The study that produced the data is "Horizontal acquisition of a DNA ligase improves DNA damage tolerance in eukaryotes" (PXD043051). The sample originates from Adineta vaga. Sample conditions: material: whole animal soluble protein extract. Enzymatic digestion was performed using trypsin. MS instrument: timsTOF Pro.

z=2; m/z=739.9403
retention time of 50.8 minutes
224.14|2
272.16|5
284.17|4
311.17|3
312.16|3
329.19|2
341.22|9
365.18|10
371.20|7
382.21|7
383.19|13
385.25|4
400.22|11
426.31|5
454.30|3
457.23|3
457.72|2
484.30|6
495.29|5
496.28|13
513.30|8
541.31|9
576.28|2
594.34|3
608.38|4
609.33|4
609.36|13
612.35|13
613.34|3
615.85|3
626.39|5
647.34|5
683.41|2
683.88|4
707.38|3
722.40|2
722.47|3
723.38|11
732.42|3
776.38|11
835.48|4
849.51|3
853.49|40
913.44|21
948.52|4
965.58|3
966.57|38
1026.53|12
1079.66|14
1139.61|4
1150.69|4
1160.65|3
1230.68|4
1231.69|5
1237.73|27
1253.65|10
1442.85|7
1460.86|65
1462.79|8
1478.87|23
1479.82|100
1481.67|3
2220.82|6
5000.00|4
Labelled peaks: y2 +HK (284.17) | y3 +S (371.20) | y5 +GI (541.31) | y6 +A (612.35) | y8 +IQ (853.49) | y9 +L (966.57) | y10 +I (1079.66) | y11 +A (1150.69) | y12 +S (1237.73) | b4 (400.22) | b5 +I (513.30) | b6 +L (626.39) | y6-H2O (594.34) | y7-H2O (722.40) | y7-NH3 (723.38) | y8-H2O (835.48) | b2-H2O (224.14) | b3-H2O (311.17) | b3-NH3 (312.16) | b4-H2O (382.21) | b4-NH3 (383.19) | b5-H2O (495.29) | b5-NH3 (496.28) | b6-H2O (608.38) | b6-NH3 (609.36) | prec (1478.87) | ISA internal (272.16) | ISAI internal (385.25)
Assignment: QISAILIQAGISHK
Certainty: 0.99
Modified residues: none
Calculated monoisotopic mass: 1477.8617 Da
Bond coverage: 9 of 13
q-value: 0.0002
Measured neutral mass: 1477.866 Da